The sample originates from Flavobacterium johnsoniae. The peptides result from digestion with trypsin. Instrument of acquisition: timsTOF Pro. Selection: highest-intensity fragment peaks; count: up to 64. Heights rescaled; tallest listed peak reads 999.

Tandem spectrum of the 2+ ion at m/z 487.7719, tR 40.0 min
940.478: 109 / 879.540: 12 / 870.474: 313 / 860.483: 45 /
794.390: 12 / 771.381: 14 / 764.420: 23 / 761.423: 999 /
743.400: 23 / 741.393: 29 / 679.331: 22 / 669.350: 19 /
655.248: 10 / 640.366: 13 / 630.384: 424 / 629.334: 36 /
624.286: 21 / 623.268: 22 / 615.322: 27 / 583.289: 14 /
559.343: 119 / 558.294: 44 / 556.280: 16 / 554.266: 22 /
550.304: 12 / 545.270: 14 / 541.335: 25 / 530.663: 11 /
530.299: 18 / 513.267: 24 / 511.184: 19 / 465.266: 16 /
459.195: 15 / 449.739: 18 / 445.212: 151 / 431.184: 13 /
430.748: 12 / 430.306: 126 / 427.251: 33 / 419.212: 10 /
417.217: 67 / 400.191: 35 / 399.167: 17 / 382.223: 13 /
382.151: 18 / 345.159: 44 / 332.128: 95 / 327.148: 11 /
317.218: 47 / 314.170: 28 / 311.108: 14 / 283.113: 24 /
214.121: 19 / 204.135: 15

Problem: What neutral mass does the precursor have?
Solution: Subtract 1.00728 from the m/z and multiply the result by 2: 973.529 Da.

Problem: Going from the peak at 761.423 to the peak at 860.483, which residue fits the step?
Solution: The gap is 99.060, which matches valine (V), residue mass 99.068.

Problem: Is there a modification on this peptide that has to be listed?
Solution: No, none to report.

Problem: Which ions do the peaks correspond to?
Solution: y2 204.135, y3 317.218, y4 430.306, y5 559.343, y6 630.384, y7 761.423, y8 860.483, y8^2 430.748, b2 214.121, b3 345.159, y5-H2O 541.335, y7-H2O 743.400, b3-H2O 327.148, b4-NH3 399.167, internal AEL 314.170, internal MAE 332.128, internal MAEL 445.212

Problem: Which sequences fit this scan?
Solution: NVMAELLGK (confidence 0.99)